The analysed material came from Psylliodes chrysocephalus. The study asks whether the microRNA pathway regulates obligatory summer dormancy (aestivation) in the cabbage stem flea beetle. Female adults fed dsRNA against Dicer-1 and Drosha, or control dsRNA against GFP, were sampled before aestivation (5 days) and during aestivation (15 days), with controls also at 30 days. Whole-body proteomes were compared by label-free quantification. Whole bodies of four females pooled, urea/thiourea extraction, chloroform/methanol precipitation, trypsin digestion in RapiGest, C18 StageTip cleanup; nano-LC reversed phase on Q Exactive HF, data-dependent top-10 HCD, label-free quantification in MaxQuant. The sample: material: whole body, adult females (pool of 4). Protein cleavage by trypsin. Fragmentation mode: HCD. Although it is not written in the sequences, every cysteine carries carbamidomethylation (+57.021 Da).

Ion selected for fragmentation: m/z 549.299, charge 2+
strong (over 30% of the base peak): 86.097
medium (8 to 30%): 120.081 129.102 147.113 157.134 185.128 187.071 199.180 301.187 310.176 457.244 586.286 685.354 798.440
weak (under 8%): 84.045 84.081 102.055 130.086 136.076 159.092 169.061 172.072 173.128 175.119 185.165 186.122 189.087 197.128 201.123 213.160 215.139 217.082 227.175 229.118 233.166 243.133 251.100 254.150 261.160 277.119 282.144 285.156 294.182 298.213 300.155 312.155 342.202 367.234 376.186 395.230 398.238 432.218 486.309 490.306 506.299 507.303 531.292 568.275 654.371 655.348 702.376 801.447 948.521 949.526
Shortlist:
#1 EGLLVEFYK	firm, 99%
Elemental formula: C53H80N10O15
Calculated monoisotopic mass: 1096.5805 Da
Intensity explained: 68%
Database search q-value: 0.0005
Species: Psylliodes chrysocephalus
Precursor neutral mass: 1096.583 Da
Residues the ladder does not order: E1-G2
Marked peaks: L/I immonium 86.097 | y5 685.354 | F immonium 120.081 | y4 586.286 | y2 310.176 | y1-H2O 129.102 | y6 798.440 | y1 147.113 | int(LL-CO) 199.180 | b2 187.071 | y3 457.244 | Y immonium 136.076 | a1 102.055 | b4-H2O 395.230 | K-NH3 immonium 84.081 | b3 300.155 | int(LV-CO) 185.165 | y4-H2O 568.275 | b2-H2O 169.061 | E-H2O immonium 84.045 | y1-NH3 130.086 | int(LL) 227.175 | int(VEF) 376.186 | int(LV) 213.160 | int(VE) 229.118 | b3-H2O 282.144 | int(VE-CO) 201.123 | int(EF) 277.119 | int(LVE) 342.202
Likely co-fragmented peptide: LALLGNLFVSEGKPGK (3+, m/z 548.32): b2 185.128 | b3 298.213 | y3 301.187 | y7 702.376 | y8 801.447 | y9 948.521